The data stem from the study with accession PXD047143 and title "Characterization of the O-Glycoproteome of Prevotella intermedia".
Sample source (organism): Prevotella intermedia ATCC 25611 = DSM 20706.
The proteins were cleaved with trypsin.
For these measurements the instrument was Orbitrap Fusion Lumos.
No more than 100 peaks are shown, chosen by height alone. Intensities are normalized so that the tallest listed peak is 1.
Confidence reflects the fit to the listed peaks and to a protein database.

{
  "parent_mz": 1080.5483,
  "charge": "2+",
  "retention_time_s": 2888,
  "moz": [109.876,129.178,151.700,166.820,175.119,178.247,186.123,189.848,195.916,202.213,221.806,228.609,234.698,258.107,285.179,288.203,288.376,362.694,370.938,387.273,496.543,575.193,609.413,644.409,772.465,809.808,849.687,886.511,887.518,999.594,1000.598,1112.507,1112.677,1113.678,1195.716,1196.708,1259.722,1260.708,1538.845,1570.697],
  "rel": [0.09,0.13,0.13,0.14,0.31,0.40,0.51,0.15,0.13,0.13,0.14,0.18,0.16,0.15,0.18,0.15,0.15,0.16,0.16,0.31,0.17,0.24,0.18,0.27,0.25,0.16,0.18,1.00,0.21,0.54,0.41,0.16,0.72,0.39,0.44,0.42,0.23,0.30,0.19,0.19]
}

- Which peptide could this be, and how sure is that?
  NVTDENDLM[+15.9949]IINQSGIVIR
Confidence: confident

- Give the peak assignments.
  175.119 y1, 288.203 y2, 387.273 y3, 644.409 y6, 772.465 y7, 886.511 y8, 999.594 y9, 1112.677 y10, 1259.722 y11, 1195.716 y11-CH4SO, 186.123 a2, 887.518 y8 isotope, 1000.598 y9 isotope, 1113.678 y10 isotope

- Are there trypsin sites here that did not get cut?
  The peptide contains none.